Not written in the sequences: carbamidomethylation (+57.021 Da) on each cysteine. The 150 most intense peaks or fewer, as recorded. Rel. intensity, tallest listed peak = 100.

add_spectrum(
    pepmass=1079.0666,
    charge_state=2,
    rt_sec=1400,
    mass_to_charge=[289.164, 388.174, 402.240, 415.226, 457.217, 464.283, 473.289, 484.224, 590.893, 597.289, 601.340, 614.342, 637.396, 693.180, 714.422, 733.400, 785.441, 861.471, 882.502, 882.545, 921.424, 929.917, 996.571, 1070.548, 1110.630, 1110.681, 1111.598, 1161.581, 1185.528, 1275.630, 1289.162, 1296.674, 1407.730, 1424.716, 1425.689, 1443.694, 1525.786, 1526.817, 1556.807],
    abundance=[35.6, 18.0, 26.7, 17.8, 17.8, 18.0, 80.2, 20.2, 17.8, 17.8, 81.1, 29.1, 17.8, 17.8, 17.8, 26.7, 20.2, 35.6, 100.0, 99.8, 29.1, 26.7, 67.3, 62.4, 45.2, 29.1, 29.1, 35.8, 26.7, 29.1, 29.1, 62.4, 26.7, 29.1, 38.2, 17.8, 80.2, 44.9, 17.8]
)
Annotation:
mz,ion
289.164,y2
402.240,y3
473.289,y4
601.340,y5
614.342,b6-H2O
714.422,y6
733.400,b7
882.502,y8
996.571,y9
1070.548,prec-NH3^2
1161.581,b10
1275.630,b11
1296.674,y11
1407.730,y12-NH3
1424.716,y12
1425.689,b13-H2O
1443.694,b13
1525.786,y13
1556.807,b14
Best hit: IFNGSITQWNNPAIQALNR
Match confidence: 99%
Modifications: none
Elemental formula: C96H149N29O28
Calculated monoisotopic mass: 2156.1127 Da
Precursor error: +2.8 ppm
Matched intensity: 60%
Measured neutral mass: 2156.119 Da

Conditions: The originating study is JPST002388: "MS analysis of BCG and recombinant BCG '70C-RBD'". Conditions of this sample: organism: Mycobacterium bovis BCG; medium: Sauton medium; extract: SDS-PAGE gel band, in-gel trypsin digest. The proteins had been digested by trypsin. Instrument = TripleTOF 5600.